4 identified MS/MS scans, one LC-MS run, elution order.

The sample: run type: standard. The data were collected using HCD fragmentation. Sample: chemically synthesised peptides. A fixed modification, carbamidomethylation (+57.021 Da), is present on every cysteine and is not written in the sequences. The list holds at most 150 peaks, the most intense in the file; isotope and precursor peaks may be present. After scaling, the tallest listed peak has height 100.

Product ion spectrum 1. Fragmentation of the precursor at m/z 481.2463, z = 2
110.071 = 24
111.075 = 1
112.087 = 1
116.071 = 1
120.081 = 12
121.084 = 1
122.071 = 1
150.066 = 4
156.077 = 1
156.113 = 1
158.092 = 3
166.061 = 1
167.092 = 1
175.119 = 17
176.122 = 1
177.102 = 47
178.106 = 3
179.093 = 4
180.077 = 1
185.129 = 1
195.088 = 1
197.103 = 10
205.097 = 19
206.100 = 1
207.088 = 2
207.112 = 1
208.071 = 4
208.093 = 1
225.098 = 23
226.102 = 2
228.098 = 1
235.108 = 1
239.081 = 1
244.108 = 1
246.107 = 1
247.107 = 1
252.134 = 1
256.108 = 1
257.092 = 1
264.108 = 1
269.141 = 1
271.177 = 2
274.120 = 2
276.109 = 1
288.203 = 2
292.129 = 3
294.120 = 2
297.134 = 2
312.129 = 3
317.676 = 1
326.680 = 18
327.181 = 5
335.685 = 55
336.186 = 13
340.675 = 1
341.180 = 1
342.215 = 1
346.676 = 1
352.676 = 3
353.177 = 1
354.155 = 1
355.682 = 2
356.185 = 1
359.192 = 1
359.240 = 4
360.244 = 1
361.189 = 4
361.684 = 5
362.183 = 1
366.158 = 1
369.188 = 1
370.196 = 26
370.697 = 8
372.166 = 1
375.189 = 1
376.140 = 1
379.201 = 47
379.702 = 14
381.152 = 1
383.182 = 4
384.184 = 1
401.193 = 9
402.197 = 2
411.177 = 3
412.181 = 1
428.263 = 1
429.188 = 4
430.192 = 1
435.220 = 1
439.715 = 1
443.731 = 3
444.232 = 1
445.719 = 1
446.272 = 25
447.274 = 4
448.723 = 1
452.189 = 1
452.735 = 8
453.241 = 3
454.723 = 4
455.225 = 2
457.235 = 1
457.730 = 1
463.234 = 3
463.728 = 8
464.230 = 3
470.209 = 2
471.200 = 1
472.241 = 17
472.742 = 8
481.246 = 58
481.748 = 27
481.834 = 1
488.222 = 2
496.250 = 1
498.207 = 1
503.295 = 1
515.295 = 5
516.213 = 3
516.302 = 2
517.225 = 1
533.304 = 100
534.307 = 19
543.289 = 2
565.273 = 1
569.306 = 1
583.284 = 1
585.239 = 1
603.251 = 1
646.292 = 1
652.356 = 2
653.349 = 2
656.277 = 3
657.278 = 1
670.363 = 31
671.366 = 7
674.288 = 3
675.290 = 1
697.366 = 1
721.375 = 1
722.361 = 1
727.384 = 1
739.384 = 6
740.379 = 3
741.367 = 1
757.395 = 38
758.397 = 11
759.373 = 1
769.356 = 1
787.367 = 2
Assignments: 175.119 is y1, 288.203 is y2, 359.240 is y3, 446.272 is y4, 533.304 is y5, 670.363 is y6, 335.685 is y6++, 757.395 is y7, 379.201 is y7++, 452.735 is y8++, 205.097 is b2, 292.129 is b3, 429.188 is b4, 603.251 is b6, 674.288 is b7, 787.367 is b8, 158.092 is y1-NH3, 271.177 is y2-NH3, 342.215 is y3-NH3, 428.263 is y4-H2O, 515.295 is y5-H2O, 652.356 is y6-H2O, 326.680 is y6-H2O++, 739.384 is y7-H2O, 370.196 is y7-H2O++, 443.731 is y8-H2O++, 274.120 is b3-H2O, 411.177 is b4-H2O, 498.207 is b5-H2O, 585.239 is b6-H2O, 656.277 is b7-H2O, 769.356 is b8-H2O, 177.102 is a2, 401.193 is a4, 646.292 is a7, 759.373 is a8, 472.241 is prec-H2O++, 481.246 is prec++, 185.129 is internal AL, 197.103 is internal SH-CO, 207.088 is internal SH-H2O, 207.112 is internal FS-CO, 225.098 is internal SH, 228.098 is internal SSA-H2O, 235.108 is internal FS, 246.107 is internal SSA, 294.120 is internal SHS-H2O, 312.129 is internal SHS, 354.155 is internal FSH-H2O, 359.192 is internal SSAL, 372.166 is internal FSH, 110.071 is imm. H, 112.087 is imm. R-NH3, 120.081 is imm. F, 111.075 is imm. H 13C, 121.084 is imm. F 13C, 176.122 is y1 13C, 178.106 is a2 13C, 206.100 is b2 13C, 208.093 is internal SH-H2O 13C, 226.102 is internal SH 13C, 327.181 is y6-H2O++ 13C, 336.186 is y6++ 13C, 360.244 is y3 13C, 370.697 is y7-H2O++ 13C, 379.702 is y7++ 13C, 402.197 is a4 13C, 412.181 is b4-H2O 13C, 430.192 is b4 13C, 444.232 is y8-H2O++ 13C, 447.274 is y4 13C, 453.241 is y8++ 13C, 472.742 is prec-H2O++ 13C, 481.748 is prec++ 13C, 516.302 is y5-H2O 13C, 534.307 is y5 13C, 657.278 is b7-H2O 13C, 671.366 is y6 13C, 675.290 is b7 13C, 758.397 is y7 13C
Call: GFSHSSALR (99%)
Stretches of unproven order: none

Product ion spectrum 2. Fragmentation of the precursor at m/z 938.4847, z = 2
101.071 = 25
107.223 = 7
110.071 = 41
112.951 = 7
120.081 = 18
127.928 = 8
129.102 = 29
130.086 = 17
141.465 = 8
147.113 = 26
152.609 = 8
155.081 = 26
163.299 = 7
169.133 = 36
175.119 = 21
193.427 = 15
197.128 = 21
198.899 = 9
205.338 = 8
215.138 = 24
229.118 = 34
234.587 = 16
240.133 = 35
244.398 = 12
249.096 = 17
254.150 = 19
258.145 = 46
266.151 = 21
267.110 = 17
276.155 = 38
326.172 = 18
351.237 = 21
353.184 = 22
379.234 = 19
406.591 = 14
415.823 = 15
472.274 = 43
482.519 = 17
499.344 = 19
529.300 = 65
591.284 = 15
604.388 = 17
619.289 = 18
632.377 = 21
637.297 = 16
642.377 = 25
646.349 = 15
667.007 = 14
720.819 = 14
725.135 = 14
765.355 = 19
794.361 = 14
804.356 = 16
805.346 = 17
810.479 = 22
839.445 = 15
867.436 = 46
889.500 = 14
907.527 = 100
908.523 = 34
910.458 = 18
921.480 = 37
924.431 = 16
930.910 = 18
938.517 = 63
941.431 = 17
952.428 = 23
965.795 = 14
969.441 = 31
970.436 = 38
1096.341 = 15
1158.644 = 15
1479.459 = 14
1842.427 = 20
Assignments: 147.113 is y1, 276.155 is y2, 472.274 is y4, 529.300 is y5, 642.377 is y6, 810.479 is y8, 907.527 is y9, 765.355 is b6, 969.441 is b8, 129.102 is y1-H2O, 130.086 is y1-NH3, 258.145 is y2-H2O, 889.500 is y9-H2O, 353.184 is b3-H2O, 619.289 is b5-NH3, 804.356 is b7-H2O, 805.346 is b7-NH3, 952.428 is b8-NH3, 215.138 is a2, 254.150 is internal GPV, 266.151 is internal PPA, 326.172 is internal PVE, 379.234 is internal PPAL, 101.071 is imm. Q, 110.071 is imm. H, 120.081 is imm. F, 908.523 is y9 13C, 970.436 is b8 13C
Call: ELQQHEGFPPALGPVEK (99%)
Stretches of unproven order: E1-E6, G7-F8, P10-A11, P14-V15

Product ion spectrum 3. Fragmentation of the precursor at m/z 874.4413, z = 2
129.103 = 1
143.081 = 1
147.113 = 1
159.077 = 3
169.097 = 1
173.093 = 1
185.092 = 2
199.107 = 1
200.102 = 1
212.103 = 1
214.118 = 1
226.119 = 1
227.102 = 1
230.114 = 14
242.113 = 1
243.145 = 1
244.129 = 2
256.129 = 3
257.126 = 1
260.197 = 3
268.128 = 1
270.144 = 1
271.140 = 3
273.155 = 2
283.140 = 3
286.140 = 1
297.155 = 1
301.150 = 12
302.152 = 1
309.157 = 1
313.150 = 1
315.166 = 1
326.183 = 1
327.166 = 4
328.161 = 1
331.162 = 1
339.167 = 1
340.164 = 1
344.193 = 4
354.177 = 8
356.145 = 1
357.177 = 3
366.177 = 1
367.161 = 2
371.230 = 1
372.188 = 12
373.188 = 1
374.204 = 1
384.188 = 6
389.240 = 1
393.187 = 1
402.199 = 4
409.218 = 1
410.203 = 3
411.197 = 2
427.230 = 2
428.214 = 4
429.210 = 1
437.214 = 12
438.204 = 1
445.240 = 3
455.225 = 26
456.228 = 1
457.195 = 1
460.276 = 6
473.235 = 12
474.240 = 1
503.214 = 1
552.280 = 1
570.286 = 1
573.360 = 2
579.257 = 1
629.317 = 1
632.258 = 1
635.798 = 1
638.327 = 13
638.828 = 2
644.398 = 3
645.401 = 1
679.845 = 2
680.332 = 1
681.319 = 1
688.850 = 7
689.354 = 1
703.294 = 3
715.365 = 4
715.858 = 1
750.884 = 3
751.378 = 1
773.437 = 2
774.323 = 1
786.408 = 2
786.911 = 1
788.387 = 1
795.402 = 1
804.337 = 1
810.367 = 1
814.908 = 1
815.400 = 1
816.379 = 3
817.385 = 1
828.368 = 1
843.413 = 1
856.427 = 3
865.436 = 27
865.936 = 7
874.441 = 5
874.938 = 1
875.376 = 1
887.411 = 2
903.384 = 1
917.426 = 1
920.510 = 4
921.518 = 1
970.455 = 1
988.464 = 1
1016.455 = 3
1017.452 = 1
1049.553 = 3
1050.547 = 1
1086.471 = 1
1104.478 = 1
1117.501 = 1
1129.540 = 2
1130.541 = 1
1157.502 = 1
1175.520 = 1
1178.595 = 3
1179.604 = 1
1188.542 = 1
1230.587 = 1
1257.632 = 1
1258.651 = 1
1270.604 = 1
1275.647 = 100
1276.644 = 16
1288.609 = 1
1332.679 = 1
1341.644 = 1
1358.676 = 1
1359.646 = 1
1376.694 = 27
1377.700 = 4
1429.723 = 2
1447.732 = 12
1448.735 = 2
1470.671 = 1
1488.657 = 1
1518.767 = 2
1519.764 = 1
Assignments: 147.113 is y1, 260.197 is y2, 389.240 is y3, 460.276 is y4, 573.360 is y5, 644.398 is y6, 773.437 is y7, 920.510 is y8, 1049.553 is y9, 1178.595 is y10, 1275.647 is y11, 638.327 is y11++, 1376.694 is y12, 688.850 is y12++, 1447.732 is y13, 1518.767 is y14, 795.402 is y15++, 159.077 is b2, 230.114 is b3, 301.150 is b4, 372.188 is b5, 473.235 is b6, 570.286 is b7, 828.368 is b9, 1104.478 is b11, 1175.520 is b12, 1288.609 is b13, 1359.646 is b14, 129.103 is y1-H2O, 371.230 is y3-H2O, 1257.632 is y11-H2O, 629.317 is y11-H2O++, 1358.676 is y12-H2O, 679.845 is y12-H2O++, 680.332 is y12-NH3++, 1429.723 is y13-H2O, 715.365 is y13-H2O++, 715.858 is y13-NH3++, 750.884 is y14-H2O++, 786.408 is y15-H2O++, 814.908 is y16-H2O++, 212.103 is b3-H2O, 283.140 is b4-H2O, 354.177 is b5-H2O, 455.225 is b6-H2O, 552.280 is b7-H2O, 681.319 is b8-H2O, 810.367 is b9-H2O, 1086.471 is b11-H2O, 1157.502 is b12-H2O, 1270.604 is b13-H2O, 1341.644 is b14-H2O, 1470.671 is b15-H2O, 273.155 is a4, 344.193 is a5, 445.240 is a6, 865.436 is prec-H2O++, 874.441 is prec++, 143.081 is internal AA, 173.093 is internal AT, 199.107 is internal TP, 200.102 is internal GAA, 214.118 is internal AAA, 226.119 is internal AAT-H2O, 227.102 is internal PE, 244.129 is internal AAT, 270.144 is internal ATP, 271.140 is internal GAAA, 315.166 is internal AAAT, 356.145 is internal PEE, 457.195 is internal TPEE, 503.214 is internal PEEF, 632.258 is internal PEEFE, 703.294 is internal PEEFEA, 302.152 is b4 13C, 373.188 is b5 13C, 456.228 is b6-H2O 13C, 474.240 is b6 13C, 638.828 is y11++ 13C, 645.401 is y6 13C, 689.354 is y12++ 13C, 786.911 is y15-H2O++ 13C, 865.936 is prec-H2O++ 13C, 874.938 is prec++ 13C, 921.518 is y8 13C, 1179.604 is y10 13C, 1276.644 is y11 13C, 1377.700 is y12 13C, 1448.735 is y13 13C, 1519.764 is y14 13C
Call: TGAAATPEEFEAIAELK (99%)
Stretches of unproven order: T1-G2

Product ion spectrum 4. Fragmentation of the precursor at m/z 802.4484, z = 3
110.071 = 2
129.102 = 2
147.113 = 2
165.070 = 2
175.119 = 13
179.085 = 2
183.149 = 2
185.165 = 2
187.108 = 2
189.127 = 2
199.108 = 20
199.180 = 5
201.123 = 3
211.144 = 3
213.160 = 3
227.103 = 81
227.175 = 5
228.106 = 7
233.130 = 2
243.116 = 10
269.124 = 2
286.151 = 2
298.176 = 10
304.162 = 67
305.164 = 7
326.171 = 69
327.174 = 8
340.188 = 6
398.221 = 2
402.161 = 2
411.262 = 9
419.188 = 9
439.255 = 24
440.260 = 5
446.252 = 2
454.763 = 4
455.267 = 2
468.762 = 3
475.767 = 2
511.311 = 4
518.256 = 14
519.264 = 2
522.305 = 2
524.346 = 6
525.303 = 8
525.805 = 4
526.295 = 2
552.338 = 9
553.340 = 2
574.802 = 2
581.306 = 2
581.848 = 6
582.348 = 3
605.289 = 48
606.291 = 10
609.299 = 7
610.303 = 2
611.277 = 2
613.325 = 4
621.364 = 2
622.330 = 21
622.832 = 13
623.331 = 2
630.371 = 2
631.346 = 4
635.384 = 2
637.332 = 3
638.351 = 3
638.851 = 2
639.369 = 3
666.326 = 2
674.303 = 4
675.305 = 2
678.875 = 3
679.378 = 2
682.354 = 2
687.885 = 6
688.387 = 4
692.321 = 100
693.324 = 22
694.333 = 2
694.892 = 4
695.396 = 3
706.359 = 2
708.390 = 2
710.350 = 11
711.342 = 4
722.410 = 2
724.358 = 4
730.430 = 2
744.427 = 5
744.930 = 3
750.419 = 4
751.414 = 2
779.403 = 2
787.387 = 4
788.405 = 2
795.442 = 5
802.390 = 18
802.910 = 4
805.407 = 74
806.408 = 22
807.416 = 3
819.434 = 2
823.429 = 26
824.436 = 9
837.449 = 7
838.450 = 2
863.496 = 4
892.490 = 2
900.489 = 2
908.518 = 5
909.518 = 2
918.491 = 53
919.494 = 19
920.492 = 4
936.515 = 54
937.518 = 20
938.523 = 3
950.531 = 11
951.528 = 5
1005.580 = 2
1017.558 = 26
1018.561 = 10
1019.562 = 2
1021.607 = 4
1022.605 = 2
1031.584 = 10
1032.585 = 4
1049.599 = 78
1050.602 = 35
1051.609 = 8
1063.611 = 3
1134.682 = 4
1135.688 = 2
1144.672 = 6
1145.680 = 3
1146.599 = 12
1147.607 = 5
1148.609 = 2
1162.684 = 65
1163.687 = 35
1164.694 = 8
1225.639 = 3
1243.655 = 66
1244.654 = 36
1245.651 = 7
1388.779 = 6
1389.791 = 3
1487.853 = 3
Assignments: 175.119 is y1, 304.162 is y2, 419.188 is y3, 518.256 is y4, 605.289 is y5, 692.321 is y6, 805.407 is y7, 918.491 is y8, 1017.558 is y9, 1146.599 is y10, 1243.655 is y11, 622.330 is y11++, 678.875 is y12++, 187.108 is b2, 609.299 is b6, 710.350 is b7, 823.429 is b8, 936.515 is b9, 468.762 is b9++, 1049.599 is b10, 525.303 is b10++, 1162.684 is b11, 581.848 is b11++, 630.371 is b12++, 1388.779 is b13, 694.892 is b13++, 1487.853 is b14, 744.427 is b14++, 286.151 is y2-H2O, 402.161 is y3-NH3, 787.387 is y7-H2O, 1225.639 is y11-H2O, 613.325 is y11-H2O++, 1031.584 is b10-H2O, 1144.672 is b11-H2O, 621.364 is b12-H2O++, 581.306 is a6, 682.354 is a7, 908.518 is a9, 1021.607 is a10, 1134.682 is a11, 183.149 is internal IP-CO, 185.165 is internal VL-CO, 199.108 is internal PE-CO, 199.180 is internal LI-CO, 201.123 is internal SL, 211.144 is internal IP, 213.160 is internal VL, 227.103 is internal PE, 227.175 is internal LI, 326.171 is internal PEV, 340.188 is internal IPE, 439.255 is internal IPEV, 552.338 is internal PEVLL, 639.369 is internal PEVLLS, 110.071 is imm. H, 228.106 is internal PE 13C, 305.164 is y2 13C, 327.174 is internal PEV 13C, 440.260 is internal IPEV 13C, 519.264 is y4 13C, 525.805 is b10++ 13C, 553.340 is internal PEVLL 13C, 582.348 is b11++ 13C, 606.291 is y5 13C, 610.303 is b6 13C, 622.832 is y11++ 13C, 623.331 is y11++ 13C2, 679.378 is y12++ 13C, 693.324 is y6 13C, 694.333 is y6 13C2, 695.396 is b13++ 13C, 744.930 is b14++ 13C, 806.408 is y7 13C, 807.416 is y7 13C2, 824.436 is b8 13C, 909.518 is a9 13C, 919.494 is y8 13C, 920.492 is y8 13C2, 937.518 is b9 13C, 938.523 is b9 13C2, 1018.561 is y9 13C, 1019.562 is y9 13C2, 1022.605 is a10 13C, 1032.585 is b10-H2O 13C, 1050.602 is b10 13C, 1051.609 is b10 13C2, 1135.688 is a11 13C, 1145.680 is b11-H2O 13C, 1147.607 is y10 13C, 1148.609 is y10 13C2, 1163.687 is b11 13C, 1164.694 is b11 13C2, 1244.654 is y11 13C, 1245.651 is y11 13C2, 1389.791 is b13 13C
Call: VSLDGHTLILIPEVLLSSVDER (99%)
Stretches of unproven order: V1-S2, L3-H6